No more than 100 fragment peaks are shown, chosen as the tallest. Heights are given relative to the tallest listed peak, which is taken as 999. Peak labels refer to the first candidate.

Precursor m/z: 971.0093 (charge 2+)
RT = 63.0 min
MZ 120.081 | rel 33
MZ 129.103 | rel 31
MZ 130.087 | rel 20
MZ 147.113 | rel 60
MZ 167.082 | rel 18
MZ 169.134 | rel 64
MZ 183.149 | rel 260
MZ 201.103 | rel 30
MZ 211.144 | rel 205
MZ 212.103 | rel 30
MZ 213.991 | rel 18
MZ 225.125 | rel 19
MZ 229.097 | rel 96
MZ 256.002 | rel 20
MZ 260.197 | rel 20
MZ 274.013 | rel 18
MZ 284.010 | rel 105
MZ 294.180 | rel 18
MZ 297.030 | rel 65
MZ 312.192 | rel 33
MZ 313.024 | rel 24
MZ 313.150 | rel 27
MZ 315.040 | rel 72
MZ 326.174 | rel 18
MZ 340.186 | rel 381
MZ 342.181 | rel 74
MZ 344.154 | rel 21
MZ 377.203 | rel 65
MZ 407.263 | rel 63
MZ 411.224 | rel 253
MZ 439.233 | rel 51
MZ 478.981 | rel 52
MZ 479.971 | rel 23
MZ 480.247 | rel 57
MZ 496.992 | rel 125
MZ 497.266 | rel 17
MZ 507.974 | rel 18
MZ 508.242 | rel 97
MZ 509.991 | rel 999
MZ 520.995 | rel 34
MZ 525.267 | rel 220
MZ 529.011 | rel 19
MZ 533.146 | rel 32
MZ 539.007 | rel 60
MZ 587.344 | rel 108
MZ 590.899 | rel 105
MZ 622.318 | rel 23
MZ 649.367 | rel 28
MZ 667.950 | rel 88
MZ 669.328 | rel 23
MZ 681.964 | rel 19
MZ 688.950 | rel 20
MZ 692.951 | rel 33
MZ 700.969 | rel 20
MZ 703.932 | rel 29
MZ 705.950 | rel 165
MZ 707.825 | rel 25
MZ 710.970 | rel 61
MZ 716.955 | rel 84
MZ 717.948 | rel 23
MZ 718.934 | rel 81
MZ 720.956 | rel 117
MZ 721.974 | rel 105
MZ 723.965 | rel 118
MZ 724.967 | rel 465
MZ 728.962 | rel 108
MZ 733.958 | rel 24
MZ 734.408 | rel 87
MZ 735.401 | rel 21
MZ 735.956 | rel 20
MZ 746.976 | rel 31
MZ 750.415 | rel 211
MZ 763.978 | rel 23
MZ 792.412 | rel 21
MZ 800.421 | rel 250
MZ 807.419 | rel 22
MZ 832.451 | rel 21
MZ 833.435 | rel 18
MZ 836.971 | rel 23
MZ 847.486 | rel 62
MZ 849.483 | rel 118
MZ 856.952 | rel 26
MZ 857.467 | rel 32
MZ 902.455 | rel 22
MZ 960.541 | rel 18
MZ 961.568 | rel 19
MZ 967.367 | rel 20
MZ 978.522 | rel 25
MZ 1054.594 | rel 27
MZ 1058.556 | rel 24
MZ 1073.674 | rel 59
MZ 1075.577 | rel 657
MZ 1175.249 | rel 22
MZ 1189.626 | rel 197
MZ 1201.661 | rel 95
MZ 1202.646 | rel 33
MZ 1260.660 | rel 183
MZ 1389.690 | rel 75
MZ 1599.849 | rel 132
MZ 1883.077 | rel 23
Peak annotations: 120.08 -> immonium F, 129.10 -> y1-H2O, 130.09 -> y1-NH3, 147.11 -> y1, 201.10 -> a1, 229.10 -> b1, 260.20 -> y2, 340.19 -> internal-PLE, 342.18 -> b2, 344.15 -> internal-TNQ, 407.26 -> y3, 411.22 -> internal-PLEA, 439.23 -> b3, 525.27 -> internal-PLEAN, 622.32 -> y11-NH3^2+, 649.37 -> y5, 750.42 -> y6, 800.42 -> y14^2+, 832.45 -> y7-NH3, 849.48 -> y7, 856.95 -> y15^2+, 978.52 -> y8, 1058.56 -> y9-NH3, 1075.58 -> y9, 1189.63 -> y10, 1260.66 -> y11, 1389.69 -> y12, 1599.85 -> y14
Interpretation: [Acetyl]-WLPLEANPEVTNQFLK
Certainty: 0.99
PTMs: acetylation on the N-terminus; Formula: C91H137N21O26; Backbone bonds with an ion: 14 of 15; Protein match: Ubiquitin carboxyl-terminal hydrolase isozyme L3 (UCHL3, P15374); Location: 6-21; Protein's organism: Homo sapiens; Precursor neutral mass: 1940.004 Da; Stretches of unproven order: N12-Q13

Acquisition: Organism: Homo sapiens. Proteolytic enzyme: trypsin. Fragmentation | HCD.